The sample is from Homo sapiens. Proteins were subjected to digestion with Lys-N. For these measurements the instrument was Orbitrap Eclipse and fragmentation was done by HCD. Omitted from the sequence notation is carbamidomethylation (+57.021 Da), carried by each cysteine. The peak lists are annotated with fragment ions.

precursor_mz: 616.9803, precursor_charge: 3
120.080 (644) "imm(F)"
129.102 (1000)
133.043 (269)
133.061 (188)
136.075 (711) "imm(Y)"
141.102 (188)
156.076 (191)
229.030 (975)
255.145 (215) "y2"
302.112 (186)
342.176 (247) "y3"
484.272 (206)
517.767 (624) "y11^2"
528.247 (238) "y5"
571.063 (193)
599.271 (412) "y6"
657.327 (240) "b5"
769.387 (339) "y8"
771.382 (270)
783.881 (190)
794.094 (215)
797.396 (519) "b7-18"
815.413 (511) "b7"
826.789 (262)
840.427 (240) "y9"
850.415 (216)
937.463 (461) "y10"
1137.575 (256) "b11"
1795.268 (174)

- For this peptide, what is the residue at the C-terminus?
  Valine, symbol V.

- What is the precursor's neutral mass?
  The calculation (m/z − 1.00728) × 3 returns 1847.919 Da.

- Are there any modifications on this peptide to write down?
  No, nothing to report.

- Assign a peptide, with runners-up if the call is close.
  KFFYAGTPPAGLAADSHV
Confidence in the match: 99%